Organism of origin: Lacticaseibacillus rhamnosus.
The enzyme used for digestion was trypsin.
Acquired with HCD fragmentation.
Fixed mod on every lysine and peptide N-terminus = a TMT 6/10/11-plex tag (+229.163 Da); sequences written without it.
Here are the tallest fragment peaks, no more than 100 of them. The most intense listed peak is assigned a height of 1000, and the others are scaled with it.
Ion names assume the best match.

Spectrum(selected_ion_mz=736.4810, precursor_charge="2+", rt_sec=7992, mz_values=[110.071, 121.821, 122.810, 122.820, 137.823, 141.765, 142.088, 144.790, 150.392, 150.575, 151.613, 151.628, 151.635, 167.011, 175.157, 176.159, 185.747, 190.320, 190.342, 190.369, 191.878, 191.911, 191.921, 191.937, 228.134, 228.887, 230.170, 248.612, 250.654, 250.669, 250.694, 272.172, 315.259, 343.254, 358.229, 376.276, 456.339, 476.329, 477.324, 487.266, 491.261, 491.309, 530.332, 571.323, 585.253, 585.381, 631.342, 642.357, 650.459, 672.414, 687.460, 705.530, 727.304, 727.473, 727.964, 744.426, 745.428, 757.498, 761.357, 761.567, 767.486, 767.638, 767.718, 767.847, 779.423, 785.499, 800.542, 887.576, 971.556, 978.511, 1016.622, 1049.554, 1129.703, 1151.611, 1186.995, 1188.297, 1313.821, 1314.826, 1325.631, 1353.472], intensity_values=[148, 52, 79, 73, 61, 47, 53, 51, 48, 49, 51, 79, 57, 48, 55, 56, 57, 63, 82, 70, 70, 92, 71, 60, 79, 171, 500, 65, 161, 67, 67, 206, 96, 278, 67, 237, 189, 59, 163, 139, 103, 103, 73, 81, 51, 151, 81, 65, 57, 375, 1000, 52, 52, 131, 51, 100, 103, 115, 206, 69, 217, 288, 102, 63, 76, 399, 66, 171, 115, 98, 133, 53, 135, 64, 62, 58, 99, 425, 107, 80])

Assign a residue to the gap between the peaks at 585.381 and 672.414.
The residue mass of serine (S) is 87.032, which matches the gap of 87.033.

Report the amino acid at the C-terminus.
Lysine, i.e. K.

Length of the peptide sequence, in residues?
The peptide is 9 residues long.

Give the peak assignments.
376.276 → y(1) +K
477.324 → y(2) +T
687.460 → y(4) +PL
800.542 → y(5) +I
887.576 → y(6) +S
1016.622 → y(7) +E
1129.703 → y(8) +L
343.254 → b(1) +L
456.339 → b(2) +L
585.381 → b(3) +E
672.414 → b(4) +S
785.499 → b(5) +I
767.486 → b(5)-18
315.259 → a(1)
757.498 → a(5)
727.473 → parent-18^2
727.964 → parent-17^2
230.170 → whole tag

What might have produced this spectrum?
LLESIPLTK, probability 99%

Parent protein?
Glycosyltransferase (E6L36_03375, A0AB74IAD0), residues 81 to 89; number of other genes with the same peptide: 3.

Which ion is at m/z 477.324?
m/z 477.324: y(2), the last 2 residues (TK), charge 1+.

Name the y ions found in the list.
y1, y2, y4, y5, y6, y7 and y8.